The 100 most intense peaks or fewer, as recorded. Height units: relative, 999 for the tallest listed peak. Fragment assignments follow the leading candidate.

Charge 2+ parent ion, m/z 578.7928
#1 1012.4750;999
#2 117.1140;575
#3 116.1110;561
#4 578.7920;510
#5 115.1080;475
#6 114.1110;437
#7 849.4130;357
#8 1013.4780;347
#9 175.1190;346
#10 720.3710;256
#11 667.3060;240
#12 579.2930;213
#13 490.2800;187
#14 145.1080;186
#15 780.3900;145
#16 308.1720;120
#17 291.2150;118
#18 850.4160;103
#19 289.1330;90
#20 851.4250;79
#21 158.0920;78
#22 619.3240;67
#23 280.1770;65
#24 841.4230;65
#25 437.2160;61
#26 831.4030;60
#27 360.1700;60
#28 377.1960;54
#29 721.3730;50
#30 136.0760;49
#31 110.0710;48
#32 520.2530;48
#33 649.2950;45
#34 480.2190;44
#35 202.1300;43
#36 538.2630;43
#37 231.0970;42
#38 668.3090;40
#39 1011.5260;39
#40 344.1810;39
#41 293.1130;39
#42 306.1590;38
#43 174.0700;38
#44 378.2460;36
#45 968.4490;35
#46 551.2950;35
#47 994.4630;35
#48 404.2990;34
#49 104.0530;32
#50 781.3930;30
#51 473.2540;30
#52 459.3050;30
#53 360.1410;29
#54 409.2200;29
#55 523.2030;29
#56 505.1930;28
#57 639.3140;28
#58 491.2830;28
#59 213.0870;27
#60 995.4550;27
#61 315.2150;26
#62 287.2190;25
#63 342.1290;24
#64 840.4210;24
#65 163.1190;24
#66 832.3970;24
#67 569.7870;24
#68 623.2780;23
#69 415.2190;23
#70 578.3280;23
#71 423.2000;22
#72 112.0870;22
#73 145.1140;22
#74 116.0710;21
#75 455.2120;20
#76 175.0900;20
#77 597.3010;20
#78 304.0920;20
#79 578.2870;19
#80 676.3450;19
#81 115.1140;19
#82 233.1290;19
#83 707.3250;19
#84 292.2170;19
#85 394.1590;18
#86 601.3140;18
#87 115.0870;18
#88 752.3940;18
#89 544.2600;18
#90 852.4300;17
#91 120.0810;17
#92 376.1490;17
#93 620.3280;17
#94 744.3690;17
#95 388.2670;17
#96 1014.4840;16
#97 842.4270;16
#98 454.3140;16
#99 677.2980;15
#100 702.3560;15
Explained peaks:
imm. M: 104.0530
imm. R-NH3: 112.0870
reporter ion: 114.1110
reporter ion: 115.1080
reporter ion: 115.1140
reporter ion: 116.1110
reporter ion: 117.1140
imm. Y: 136.0760
intact tag: 145.1080
y_1-NH3: 158.0920
y_1: 175.1190
int(ET-H2O): 213.0870
int(ET): 231.0970
a_1: 280.1770
y_2-NH3: 289.1330
y_2: 306.1590
b_1: 308.1720
int(ETE-H2O): 342.1290
int(TEL): 344.1810
int(ETE): 360.1410
y_3-NH3: 360.1700
y_3: 377.1960
a_2: 409.2200
int(TELA): 415.2190
b_2: 437.2160
y_4-NH3: 473.2540
y_4: 490.2800
y_4 M+1: 491.2830
b_3-H2O: 520.2530
b_3: 538.2630
precursor-H2O^2: 569.7870
precursor^2: 578.7920
precursor^2 M+1: 579.2930
y_5-H2O: 601.3140
y_5: 619.3240
y_5 M+1: 620.3280
a_4: 639.3140
b_4-H2O: 649.2950
b_4: 667.3060
b_4 M+1: 668.3090
y_6-H2O: 702.3560
y_6: 720.3710
y_6 M+1: 721.3730
a_5: 752.3940
b_5: 780.3900
b_5 M+1: 781.3930
y_7-H2O: 831.4030
y_7: 849.4130
y_7 M+1: 850.4160
y_7 M+2: 851.4250
y_7 M+3: 852.4300
Putative peptide: [iTRAQ4plex]-YETELAMR - 99%
Modified residues: an iTRAQ 4-plex tag on the N-terminus | Chemical formula: C47[13C]3H81N12[15N]O16S | Protein: Keratin, type I cytoskeletal 18 (Krt18, P05784)

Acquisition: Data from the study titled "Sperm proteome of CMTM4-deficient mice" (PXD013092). Sample organism: Mus musculus. The proteins had been digested by trypsin. Instrument: Q Exactive.